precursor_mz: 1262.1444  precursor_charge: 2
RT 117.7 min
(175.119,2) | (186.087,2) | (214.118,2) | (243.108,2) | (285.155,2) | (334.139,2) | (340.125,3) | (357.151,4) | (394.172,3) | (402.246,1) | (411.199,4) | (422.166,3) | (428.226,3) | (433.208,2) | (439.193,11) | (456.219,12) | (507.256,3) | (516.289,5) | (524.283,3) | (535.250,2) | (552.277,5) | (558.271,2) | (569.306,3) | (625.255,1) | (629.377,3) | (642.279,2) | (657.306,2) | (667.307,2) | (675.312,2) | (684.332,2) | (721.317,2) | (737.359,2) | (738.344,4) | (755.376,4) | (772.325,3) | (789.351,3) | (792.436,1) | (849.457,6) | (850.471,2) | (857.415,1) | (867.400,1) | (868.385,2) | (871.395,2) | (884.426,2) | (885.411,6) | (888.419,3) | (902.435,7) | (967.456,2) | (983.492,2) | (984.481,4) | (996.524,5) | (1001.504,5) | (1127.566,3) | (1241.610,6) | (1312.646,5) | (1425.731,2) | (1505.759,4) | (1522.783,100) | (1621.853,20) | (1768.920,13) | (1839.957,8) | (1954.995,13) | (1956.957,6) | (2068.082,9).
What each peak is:
- 175.119: y1
- 186.087: internal-NA
- 214.118: internal-NV
- 243.108: b3
- 285.155: internal-ANV
- 334.139: internal-DAF
- 340.125: b4-NH3
- 357.151: b4
- 402.246: y3
- 428.226: a5
- 433.208: internal-DAFV
- 439.193: b5-NH3
- 456.219: b5
- 516.289: y4
- 552.277: b6-NH3
- 569.306: b6
- 629.377: y5
- 667.307: b7-NH3
- 684.332: b7
- 737.359: b8-H2O
- 738.344: b8-NH3
- 792.436: y6
- 849.457: y7
- 884.426: b9-H2O
- 885.411: b9-NH3
- 902.435: b9
- 983.492: b10-H2O
- 984.481: b10-NH3
- 996.524: y8
- 1001.504: b10
- 1127.566: y9
- 1241.610: y10
- 1312.646: y11
- 1425.731: y12
- 1505.759: y13-NH3
- 1522.783: y13
- 1621.853: y14
- 1768.920: y15
- 1839.957: y16
- 1954.995: y17
- 2068.082: y18
Interpretation: GNANVIDAFVPLANMFGYINNLR (firm, 98%)
Calculated mass: 2522.2740 Da
Matched intensity: 84%
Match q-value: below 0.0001

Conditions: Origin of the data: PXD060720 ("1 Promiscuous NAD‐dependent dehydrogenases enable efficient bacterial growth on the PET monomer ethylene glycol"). Organism(s): Paracoccus denitrificans SD1. The study asks which enzymes let Paracoccus denitrificans grow on the PET monomer ethylene glycol. Label-free whole-cell proteomics compared cells grown on ethylene glycol with cells grown on glyoxylate, and also profiled laboratory-evolved strains grown on ethylene glycol. Recorded for this sample: material: cells. Peptides were produced with trypsin as the protease. Precursors were fragmented using HCD; instrument: Orbitrap Exploris 480.